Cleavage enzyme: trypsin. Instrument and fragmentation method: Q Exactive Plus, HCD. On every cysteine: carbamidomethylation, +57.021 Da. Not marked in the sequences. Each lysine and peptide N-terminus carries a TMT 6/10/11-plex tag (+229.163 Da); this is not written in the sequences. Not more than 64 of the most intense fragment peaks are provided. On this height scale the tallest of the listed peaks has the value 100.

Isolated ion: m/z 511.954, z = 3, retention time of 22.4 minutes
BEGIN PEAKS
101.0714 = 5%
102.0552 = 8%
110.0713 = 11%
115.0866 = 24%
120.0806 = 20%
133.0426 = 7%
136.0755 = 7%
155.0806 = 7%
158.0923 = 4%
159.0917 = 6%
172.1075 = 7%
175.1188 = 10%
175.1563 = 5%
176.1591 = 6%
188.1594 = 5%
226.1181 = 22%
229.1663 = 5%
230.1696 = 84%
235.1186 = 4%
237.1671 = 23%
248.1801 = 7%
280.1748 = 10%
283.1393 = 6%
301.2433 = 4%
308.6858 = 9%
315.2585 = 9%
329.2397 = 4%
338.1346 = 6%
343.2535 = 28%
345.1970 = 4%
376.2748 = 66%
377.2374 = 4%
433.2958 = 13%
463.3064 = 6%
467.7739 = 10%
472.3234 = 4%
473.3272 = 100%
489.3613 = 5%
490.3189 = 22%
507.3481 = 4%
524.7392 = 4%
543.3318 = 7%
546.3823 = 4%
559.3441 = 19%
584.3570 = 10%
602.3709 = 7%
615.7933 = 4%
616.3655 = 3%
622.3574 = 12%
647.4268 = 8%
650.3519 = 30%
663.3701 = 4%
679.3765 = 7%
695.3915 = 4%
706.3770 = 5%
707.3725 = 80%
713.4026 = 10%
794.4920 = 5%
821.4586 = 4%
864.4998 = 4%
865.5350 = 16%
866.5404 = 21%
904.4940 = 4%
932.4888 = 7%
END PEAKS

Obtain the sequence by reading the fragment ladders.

Precursor m/z = 511.954, charge = 3+, neutral mass = 1532.840 Da.

y series (read from the C-terminus; start 19.018, water plus a proton):
y1 376.2748: +357.2570 = K(+229.16)
y2 473.3272: +97.0524 = P
y3 602.3709: +129.0437 = E
From the last y ion up to MH+: 931.48 = a gap that this step does not resolve

b series, read from the N-terminus, beginning at a proton (1.007):
b1 343.2535: +342.2462 = L/I with the terminal +229.16
b2 490.3189: +147.0654 = F
b3 650.3519: +160.0330 = C(+57.02)
b4 707.3725: +57.0206 = G
b6 932.4888: +225.1163 = tentatively P + Q, order unknown
The last b ion falls 583.35 short of MH+ minus water, which corresponds to a gap that this step does not resolve

These steps get as far as LFCG[225.1163 Da]EPK, leaving the gaps open. Each L may be isoleucine.

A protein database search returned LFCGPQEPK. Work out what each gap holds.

- PQ: calculated 225.111, observed 225.1163
Whole peptide: calculated 1532.843 Da, measured 1532.840.

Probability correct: 0.99
Interpreted peaks:
y2	473.3272
tag ion	230.1696
b4	707.3725
y1	376.2748
b3	650.3519
b1	343.2535
y2 2+	237.1671
b2	490.3189
internal PQ	226.1181
imm. F	120.0806
a3	622.3574
y4-NH3	713.4026
y3-H2O	584.3570
a1	315.2585
imm. E	102.0552
a4	679.3765
b6	932.4888
internal GP	155.0806
y3	602.3709
imm. C(cam)	133.0426
internal GPQ	283.1393
imm. Q	101.0714
a6	904.4940